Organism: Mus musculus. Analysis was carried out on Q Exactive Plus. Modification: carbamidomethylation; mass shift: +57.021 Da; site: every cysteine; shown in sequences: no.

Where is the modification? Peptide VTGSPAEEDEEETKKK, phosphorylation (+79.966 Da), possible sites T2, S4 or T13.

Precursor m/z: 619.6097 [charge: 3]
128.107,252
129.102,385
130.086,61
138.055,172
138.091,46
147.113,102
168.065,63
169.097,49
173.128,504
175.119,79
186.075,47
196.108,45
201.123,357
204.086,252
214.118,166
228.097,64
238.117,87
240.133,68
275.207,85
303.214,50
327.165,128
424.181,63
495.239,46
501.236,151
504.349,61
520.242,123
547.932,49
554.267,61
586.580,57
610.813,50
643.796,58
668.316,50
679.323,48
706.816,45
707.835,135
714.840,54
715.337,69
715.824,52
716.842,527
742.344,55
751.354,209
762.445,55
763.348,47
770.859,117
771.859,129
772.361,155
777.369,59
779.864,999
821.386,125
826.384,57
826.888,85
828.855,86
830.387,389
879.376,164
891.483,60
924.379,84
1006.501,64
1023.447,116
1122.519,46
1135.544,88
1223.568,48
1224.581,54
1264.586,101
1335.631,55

The site that agrees with b2 at 201.123 and y14++ at 828.855 is S4 and not T2. S4 fits y12++ at 716.842, y9 at 1135.544 and y10 at 1264.586; the alternative, T13, fails to. The modification is placed on S4, which gives VTGS(ph)PAEEDEEETKKK.

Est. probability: 99%
What each peak is:
129.102  y1-H2O
130.086  y1-NH3
147.113  y1
169.097  int(PA)
173.128  a2
201.123  b2
240.133  b3-H2O
275.207  y2
327.165  b4-H3PO4
504.349  y4
586.580  y15+++
668.316  y11++
707.835  y12-H2O++
716.842  y12++
751.354  y13-H3PO4++
779.864  y14-H3PO4++
828.855  y14++
830.387  y15-H3PO4++
879.376  y15++
891.483  y7
1006.501  y8
1135.544  y9
1264.586  y10
1335.631  y11